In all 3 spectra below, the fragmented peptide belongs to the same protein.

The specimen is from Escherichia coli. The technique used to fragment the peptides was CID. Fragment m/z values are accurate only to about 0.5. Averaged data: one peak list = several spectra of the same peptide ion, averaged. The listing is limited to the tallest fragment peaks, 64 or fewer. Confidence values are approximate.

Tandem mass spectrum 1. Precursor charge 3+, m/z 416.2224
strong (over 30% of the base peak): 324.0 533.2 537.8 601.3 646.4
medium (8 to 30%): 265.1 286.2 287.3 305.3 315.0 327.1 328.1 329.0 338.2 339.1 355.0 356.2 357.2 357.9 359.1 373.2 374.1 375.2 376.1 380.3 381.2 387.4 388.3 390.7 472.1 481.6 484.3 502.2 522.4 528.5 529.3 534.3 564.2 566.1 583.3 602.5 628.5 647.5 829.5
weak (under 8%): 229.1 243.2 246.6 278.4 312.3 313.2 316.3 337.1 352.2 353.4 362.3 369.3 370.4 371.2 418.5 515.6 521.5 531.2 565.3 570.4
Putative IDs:
* GDLESVLDLTGK [secure]
Marked peaks:
y3	305.3
y5	533.2
y6	646.4
y6(2+)	324.0
y7(2+)	373.2
y9(2+)	481.6
y10(2+)	537.8
b3	286.2
b5	502.2
b6	601.3
b7(2+)	357.9
b8	829.5
b10(2+)	522.4
b6-H2O	583.3
y5 iso1	534.3
y6 iso1	647.5

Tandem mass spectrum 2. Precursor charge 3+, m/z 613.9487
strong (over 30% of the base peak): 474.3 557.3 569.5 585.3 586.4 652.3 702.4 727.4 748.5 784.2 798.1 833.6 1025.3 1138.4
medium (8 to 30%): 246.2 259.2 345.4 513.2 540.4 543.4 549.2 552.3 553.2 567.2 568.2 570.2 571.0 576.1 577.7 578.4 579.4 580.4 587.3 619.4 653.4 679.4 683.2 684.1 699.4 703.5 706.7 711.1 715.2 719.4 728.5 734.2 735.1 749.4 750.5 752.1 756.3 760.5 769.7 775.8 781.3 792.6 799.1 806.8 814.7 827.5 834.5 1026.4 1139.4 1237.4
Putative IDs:
* FDM[Oxidation]EIEEDLVEEVAR [secure]
Marked peaks:
y2	246.2
y4	474.3
y6	702.4
b5	652.3
b6	781.3
b8	1025.3
b8(2+)	513.2
b9	1138.4
b9(2+)	569.5
b10(2+)	619.4
b11(2+)	684.1
b12(2+)	748.5
b13(2+)	798.1
b14(2+)	833.6
y5-H2O	585.3
b5 iso1	653.4
y6 iso1	703.5
b8 iso1	1026.4
b9 iso1	1139.4

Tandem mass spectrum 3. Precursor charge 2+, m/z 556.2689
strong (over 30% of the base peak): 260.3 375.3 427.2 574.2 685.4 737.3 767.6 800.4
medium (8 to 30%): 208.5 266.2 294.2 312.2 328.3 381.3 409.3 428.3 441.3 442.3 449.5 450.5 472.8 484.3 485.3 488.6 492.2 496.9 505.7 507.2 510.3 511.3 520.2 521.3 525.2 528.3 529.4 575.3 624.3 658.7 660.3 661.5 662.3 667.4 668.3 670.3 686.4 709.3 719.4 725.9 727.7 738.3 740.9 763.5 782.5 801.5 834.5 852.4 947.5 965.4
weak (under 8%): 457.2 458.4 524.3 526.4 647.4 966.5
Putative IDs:
* E[Glu->pyro-Glu]TVDFYDLK [secure]
Marked peaks:
y2	260.3
y3	375.3
y5	685.4
y6	800.4
b3	312.2
b4	427.2
b5	574.2
b6	737.3
b7	852.4
b8	965.4
y5-H2O	667.4
b3-H2O	294.2
b6-H2O	719.4
b8-H2O	947.5
b4 iso1	428.3
b5 iso1	575.3
y5 iso1	686.4
b6 iso1	738.3
y6 iso1	801.5
b8 iso1	966.5

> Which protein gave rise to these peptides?
Phenylalanine--tRNA ligase beta subunit (pheT, P07395).

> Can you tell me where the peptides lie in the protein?
FDMEIEEDLVEEVAR (453-467), ETVDFYDLK (610-618), GDLESVLDLTGK (619-630).

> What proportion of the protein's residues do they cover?
36 out of 795 residues (5%).